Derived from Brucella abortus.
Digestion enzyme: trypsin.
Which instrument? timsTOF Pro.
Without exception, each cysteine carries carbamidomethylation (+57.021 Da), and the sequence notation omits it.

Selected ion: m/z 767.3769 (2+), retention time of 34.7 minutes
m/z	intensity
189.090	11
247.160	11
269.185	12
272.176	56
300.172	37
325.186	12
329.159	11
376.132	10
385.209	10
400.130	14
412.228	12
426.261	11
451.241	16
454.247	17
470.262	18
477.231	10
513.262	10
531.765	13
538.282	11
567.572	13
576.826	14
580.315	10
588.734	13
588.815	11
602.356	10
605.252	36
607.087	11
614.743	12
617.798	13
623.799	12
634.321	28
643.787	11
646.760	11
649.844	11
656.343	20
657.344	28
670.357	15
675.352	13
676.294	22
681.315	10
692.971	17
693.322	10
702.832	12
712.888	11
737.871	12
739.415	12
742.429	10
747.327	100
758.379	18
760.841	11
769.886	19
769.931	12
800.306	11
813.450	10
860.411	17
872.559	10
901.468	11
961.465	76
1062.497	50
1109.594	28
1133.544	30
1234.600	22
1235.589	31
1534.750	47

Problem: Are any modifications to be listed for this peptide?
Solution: The answer is no.

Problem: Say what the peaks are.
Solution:
mz,ion
605.252,y5
676.294,y6
747.327,y7
860.411,y8
961.465,y9
1062.497,y10
531.765,y10^2
1133.544,y11
1234.600,y12
617.798,y12^2
300.172,b2
454.247,b4-18
656.343,b6-18
272.176,a2
758.379,parent-18^2
385.209,int LAAE

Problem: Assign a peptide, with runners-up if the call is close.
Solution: LWTATTLAAEDDAR
Conf.: very high, 99%